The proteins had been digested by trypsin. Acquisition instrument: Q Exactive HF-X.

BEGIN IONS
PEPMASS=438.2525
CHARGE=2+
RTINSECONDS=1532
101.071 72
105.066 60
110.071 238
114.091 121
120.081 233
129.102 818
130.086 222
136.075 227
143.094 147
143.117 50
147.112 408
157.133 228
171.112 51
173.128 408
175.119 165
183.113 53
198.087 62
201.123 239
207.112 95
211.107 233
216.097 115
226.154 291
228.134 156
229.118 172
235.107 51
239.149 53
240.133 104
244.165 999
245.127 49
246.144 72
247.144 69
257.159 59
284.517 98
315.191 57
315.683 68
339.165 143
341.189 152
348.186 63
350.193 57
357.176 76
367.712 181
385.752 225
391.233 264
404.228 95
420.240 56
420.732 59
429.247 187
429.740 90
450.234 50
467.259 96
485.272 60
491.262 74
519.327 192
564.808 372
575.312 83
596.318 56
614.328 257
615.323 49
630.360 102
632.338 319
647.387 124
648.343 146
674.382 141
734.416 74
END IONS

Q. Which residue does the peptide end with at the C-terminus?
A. Lysine [K].

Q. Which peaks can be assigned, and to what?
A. 147.112 = y1, 244.165 = y2, 391.233 = y3, 647.387 = y5, 229.118 = b2, 485.272 = b4, 632.338 = b5, 129.102 = y1-18, 130.086 = y1-17, 226.154 = y2-18, 630.360 = y5-17, 315.683 = y5-17^2, 211.107 = b2-18, 467.259 = b4-18, 614.328 = b5-18, 201.123 = a2, 429.247 = prec-18^2, 429.740 = prec-17^2, 404.228 = KQF internal, 101.071 = imm Q, 120.081 = imm F

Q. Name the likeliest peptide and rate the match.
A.
  DIKQFPK [90%]

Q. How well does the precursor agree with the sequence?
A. Referenced to the computed m/z of 438.2529, the error is -0.9 ppm.

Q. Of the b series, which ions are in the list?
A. b2, b4 and b5.